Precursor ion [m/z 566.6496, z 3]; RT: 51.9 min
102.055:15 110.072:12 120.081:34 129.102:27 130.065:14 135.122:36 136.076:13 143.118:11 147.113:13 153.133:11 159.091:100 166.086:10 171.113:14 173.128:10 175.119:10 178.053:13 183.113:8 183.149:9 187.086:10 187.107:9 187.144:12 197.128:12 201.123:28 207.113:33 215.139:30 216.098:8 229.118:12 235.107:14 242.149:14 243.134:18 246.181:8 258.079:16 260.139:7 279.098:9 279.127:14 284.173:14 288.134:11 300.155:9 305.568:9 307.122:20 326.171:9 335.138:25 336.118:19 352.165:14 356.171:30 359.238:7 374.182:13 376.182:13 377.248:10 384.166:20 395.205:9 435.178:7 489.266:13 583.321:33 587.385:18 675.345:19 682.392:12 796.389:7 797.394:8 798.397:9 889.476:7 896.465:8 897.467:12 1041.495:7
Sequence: K[Label:13C(6)]LEPIWNEVGLEMK[Label:13C(6)]
Match confidence: very strong, 99%
Formula: C65[13C]12H124N18O22S
Monoisotopic mass: 1696.9261 Da
Matched intensity: 31%
Species: Mus musculus
Labelled peaks: {"159.091": "imm W", "135.122": "y1-H2O", "583.321": "y5", "207.113": "y3++", "587.385": "b5", "102.055": "imm E", "284.173": "y2", "682.392": "y6", "153.133": "y1", "377.248": "b3", "300.155": "internal-GLE", "395.205": "y3-H2O", "359.238": "b3-H2O"}

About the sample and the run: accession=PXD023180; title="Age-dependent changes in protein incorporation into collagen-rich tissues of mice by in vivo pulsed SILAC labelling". The sample comes from Mus musculus. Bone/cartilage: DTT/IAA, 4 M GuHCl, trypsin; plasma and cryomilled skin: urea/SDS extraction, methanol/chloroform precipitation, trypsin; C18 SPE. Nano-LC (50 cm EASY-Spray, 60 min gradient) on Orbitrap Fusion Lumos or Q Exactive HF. Proteins were cut into peptides with trypsin. Method used for fragmentation: HCD.